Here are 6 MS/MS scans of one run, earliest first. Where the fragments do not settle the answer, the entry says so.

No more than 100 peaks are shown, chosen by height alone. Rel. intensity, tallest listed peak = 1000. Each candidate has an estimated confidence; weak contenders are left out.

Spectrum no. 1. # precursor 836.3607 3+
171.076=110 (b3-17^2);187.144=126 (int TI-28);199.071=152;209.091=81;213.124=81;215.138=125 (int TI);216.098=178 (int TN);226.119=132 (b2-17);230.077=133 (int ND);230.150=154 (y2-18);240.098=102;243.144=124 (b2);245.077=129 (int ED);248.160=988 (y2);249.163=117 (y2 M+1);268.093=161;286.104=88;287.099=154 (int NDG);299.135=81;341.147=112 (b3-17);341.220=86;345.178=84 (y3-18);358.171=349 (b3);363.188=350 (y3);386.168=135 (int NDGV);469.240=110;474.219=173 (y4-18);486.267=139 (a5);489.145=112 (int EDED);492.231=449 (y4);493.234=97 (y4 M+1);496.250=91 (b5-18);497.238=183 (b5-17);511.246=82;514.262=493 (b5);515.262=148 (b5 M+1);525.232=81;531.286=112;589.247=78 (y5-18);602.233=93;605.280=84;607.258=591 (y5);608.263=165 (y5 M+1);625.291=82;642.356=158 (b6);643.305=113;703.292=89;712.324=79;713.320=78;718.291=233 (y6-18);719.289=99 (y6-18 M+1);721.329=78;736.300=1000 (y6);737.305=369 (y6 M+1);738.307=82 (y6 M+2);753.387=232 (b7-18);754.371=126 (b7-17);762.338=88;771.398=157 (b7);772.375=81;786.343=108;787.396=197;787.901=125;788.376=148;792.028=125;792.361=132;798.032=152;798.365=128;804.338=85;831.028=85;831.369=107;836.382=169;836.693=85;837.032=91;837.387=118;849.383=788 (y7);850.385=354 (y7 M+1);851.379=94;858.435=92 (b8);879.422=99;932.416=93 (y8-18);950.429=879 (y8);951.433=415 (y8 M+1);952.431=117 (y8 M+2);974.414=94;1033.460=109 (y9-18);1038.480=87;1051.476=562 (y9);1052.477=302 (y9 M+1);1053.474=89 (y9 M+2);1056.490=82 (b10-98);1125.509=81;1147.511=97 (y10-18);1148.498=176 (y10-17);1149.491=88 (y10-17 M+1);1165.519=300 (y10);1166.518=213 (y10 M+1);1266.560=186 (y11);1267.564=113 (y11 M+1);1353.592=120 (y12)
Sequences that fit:
1) KNDGVKESS[Phospho]ESTNTTIEDEDTK [70%]
2) KNDGVKES[Phospho]SESTNTTIEDEDTK [20%]
3) KNDGVKESSES[Phospho]TNTTIEDEDTK [5%]
Same sequence; the site is what is uncertain.
Neutral mass: 2506.060 Da

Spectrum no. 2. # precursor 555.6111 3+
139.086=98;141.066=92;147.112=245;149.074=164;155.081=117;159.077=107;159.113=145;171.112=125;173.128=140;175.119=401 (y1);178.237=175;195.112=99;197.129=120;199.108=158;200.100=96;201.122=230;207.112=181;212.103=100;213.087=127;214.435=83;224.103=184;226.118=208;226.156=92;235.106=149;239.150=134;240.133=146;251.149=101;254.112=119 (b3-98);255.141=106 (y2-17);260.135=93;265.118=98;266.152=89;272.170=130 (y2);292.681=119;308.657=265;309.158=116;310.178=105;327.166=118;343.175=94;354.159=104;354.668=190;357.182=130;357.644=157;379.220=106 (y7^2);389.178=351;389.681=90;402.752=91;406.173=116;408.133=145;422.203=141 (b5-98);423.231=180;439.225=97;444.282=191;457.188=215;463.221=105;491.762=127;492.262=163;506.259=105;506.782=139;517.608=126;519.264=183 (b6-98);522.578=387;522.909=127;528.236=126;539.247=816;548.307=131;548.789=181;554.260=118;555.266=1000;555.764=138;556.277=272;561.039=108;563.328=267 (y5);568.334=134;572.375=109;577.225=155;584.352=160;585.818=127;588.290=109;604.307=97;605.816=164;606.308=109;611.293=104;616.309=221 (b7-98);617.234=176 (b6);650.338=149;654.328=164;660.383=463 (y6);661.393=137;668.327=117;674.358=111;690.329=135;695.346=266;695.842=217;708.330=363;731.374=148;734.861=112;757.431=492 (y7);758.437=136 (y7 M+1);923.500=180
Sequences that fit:
1) S[Phospho]PSPAPPPPPPPPPPR [75%]
2) SPS[Phospho]PAPPPPPPPPPPR [25%]
Same sequence; the site is what is uncertain.
Neutral mass: 1663.811 Da

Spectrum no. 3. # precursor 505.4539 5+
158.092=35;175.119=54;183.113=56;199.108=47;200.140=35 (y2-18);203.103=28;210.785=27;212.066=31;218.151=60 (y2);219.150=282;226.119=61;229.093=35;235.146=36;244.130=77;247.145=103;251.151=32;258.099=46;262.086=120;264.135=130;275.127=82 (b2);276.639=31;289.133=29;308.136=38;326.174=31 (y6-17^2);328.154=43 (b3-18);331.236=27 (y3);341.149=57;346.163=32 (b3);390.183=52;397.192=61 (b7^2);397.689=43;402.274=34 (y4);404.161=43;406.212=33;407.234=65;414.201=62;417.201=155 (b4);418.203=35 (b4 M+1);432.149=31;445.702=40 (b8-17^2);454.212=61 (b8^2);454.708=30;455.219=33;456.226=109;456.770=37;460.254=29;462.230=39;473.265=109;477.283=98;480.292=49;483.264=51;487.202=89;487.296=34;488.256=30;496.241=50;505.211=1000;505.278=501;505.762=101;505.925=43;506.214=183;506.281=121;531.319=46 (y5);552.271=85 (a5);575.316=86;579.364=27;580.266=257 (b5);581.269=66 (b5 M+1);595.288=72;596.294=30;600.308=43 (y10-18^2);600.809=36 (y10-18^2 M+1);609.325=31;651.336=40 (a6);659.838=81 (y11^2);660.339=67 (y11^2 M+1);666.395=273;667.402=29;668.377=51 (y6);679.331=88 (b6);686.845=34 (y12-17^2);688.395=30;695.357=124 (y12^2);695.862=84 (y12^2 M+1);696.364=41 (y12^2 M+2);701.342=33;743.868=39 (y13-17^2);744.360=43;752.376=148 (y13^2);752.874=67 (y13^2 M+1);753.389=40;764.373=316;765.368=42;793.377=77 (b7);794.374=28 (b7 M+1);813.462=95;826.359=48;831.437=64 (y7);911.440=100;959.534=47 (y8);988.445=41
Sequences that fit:
1) HHAAYVNNLNATEEKYHEALAK [99%]
Share of listed intensity explained: 29%
Neutral mass: 2522.233 Da

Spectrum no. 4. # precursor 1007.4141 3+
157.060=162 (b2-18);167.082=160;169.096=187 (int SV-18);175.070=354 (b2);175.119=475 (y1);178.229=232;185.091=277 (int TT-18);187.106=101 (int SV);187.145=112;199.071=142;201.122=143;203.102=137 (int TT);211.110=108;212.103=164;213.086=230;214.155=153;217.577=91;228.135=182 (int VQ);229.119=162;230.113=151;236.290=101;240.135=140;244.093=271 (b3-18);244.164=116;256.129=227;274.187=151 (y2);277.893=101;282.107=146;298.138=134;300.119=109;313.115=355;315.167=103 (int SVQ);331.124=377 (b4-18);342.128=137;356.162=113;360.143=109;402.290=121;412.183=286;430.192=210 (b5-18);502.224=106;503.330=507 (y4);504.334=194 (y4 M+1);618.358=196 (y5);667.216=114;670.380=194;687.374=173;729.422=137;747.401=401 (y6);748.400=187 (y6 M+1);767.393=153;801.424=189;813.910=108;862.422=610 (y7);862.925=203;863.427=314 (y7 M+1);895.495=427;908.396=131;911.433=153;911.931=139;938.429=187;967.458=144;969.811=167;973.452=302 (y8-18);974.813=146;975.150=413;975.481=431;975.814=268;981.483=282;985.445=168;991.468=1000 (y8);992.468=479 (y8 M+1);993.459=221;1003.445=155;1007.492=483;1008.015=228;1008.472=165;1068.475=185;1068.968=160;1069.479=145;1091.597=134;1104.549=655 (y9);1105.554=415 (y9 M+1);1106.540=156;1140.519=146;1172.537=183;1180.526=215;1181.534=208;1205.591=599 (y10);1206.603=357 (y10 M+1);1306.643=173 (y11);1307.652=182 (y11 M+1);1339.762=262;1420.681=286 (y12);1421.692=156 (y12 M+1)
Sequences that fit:
1) SSSSVQLMES[Phospho]S[Phospho]ESTNTTIEDEDTKVR [15%]
2) SSSSVQLMES[Phospho]SES[Phospho]TNTTIEDEDTKVR [10%]
3) SSSSVQLMESS[Phospho]ES[Phospho]TNTTIEDEDTKVR [10%]
4) SSS[Phospho]SVQLMES[Phospho]SESTNTTIEDEDTKVR [10%]
Same sequence; the site is what is uncertain.
Neutral mass: 3019.220 Da

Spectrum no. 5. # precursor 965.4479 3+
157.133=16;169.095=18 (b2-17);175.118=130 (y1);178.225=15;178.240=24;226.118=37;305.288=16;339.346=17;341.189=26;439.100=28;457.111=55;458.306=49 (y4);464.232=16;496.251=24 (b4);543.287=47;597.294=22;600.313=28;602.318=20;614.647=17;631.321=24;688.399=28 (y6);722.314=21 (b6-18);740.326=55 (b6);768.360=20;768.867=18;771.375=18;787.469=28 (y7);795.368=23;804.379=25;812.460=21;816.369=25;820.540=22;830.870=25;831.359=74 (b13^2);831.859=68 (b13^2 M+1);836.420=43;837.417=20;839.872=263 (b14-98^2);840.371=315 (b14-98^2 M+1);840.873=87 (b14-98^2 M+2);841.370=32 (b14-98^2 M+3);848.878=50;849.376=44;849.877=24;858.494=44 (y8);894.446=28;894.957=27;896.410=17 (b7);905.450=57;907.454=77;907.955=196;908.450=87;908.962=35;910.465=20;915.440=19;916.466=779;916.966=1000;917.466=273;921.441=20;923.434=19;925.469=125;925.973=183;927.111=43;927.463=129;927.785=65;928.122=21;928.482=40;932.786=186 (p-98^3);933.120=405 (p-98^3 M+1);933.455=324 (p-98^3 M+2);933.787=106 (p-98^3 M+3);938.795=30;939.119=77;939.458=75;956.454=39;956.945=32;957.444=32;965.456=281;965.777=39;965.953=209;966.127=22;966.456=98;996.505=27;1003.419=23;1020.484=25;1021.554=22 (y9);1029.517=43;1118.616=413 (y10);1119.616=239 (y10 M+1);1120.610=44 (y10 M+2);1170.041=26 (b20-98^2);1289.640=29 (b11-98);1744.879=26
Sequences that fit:
1) KGYFEDRRPS[Phospho]ANC[Carbamidomethyl]DPYAVTEAIVR [99%]
Share of listed intensity explained: 37%
Neutral mass: 2893.322 Da

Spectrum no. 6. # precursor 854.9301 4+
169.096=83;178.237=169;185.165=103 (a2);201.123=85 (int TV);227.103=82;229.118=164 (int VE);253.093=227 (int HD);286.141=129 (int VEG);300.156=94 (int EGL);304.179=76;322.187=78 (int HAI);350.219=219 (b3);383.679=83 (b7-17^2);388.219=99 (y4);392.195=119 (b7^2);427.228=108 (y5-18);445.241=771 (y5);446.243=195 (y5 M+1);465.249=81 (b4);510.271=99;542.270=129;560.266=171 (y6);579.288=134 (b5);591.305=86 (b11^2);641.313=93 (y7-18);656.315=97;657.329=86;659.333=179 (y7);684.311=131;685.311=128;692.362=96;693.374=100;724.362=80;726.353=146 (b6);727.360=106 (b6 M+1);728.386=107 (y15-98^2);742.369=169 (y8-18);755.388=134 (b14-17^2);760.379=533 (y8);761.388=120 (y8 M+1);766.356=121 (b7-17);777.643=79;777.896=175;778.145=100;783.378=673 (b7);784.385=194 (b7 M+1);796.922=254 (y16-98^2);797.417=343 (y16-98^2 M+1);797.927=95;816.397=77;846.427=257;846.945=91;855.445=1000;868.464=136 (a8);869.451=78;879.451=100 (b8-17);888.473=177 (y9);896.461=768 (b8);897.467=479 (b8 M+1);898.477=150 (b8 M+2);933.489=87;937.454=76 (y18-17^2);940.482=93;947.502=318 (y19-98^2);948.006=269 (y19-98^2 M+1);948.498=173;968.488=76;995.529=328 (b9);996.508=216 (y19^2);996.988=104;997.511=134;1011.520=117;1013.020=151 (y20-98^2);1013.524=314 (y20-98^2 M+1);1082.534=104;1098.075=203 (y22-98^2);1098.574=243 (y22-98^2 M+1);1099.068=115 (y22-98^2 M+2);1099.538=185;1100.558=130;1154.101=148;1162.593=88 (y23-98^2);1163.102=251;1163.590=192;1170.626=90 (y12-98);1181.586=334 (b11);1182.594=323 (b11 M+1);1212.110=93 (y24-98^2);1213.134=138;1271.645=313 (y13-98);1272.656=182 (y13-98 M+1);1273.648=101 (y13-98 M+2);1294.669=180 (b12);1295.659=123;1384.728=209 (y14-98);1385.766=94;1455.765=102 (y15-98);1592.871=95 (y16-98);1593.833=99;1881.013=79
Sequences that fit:
1) VIHDNFGIVEGLMTTVHAITAT[Phospho]QKTVDGPSGK [75%]
2) VIHDNFGIVEGLMTTVHAIT[Phospho]ATQKTVDGPSGK [25%]
Same sequence; the site is what is uncertain.
Neutral mass: 3415.691 Da

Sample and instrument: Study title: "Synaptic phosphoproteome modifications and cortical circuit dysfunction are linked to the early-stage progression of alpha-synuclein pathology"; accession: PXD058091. The sample was obtained from Mus musculus. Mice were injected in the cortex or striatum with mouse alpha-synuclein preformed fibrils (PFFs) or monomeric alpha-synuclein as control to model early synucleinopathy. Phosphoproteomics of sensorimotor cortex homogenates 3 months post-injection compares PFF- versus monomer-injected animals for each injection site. Experimental condition: strain: C57; material: sensorimotor cortex homogenate; treatment: alpha-synuclein preformed fibrils; time: 3 months post-injection; extract: phosphopeptide enrichment (PolyMAC). Proteolytic enzyme: trypsin. The instrument in this experiment was Orbitrap Fusion Lumos; ions were fragmented by HCD.